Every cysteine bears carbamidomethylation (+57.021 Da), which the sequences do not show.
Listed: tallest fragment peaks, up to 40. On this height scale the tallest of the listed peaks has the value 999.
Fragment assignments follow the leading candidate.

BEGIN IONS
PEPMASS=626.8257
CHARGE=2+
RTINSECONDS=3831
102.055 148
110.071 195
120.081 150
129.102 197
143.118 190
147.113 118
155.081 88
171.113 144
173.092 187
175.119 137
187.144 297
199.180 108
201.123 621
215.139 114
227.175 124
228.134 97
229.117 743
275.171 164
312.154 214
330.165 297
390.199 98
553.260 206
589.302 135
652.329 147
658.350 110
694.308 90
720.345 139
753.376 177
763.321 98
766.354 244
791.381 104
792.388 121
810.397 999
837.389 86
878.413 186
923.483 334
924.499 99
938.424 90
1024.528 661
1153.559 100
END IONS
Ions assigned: y(8) (810.397); b(2) (229.117); y(10) (1024.528); a(2) (201.123); y(9) (923.483); internal-TL-28 (187.144); b(3) (330.165); b(3)-18 (312.154); y(5) (553.260); y(1)-18 (129.102); internal-LG-28 (143.118); y(7) (753.376); y(3) (275.171); immonium E (102.055); y(6) (652.329); internal-LG (171.113); y(8)-18 (792.388); y(1) (147.113); internal-TL (215.139); y(4) (390.199)
Shortlist: {"VETLGTVYDGAK": "99%"}
Mods: none
Molecular formula: C55H89N13O20
Backbone bonds with an ion: 9 of 11
Stretches of unproven order: V1-E2, G10-A11
Probably mixed in: GVAFSAMGTAGQR (2+, m/z 626.81): y(1) (175.119); b(3) (228.134); y(6) (589.302); y(7) (720.345); y(8) (791.381); y(9) (878.413)

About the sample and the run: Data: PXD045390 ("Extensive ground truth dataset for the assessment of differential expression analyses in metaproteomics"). Protease used: trypsin. Spectra from Orbitrap Exploris 480, fragmentation method HCD.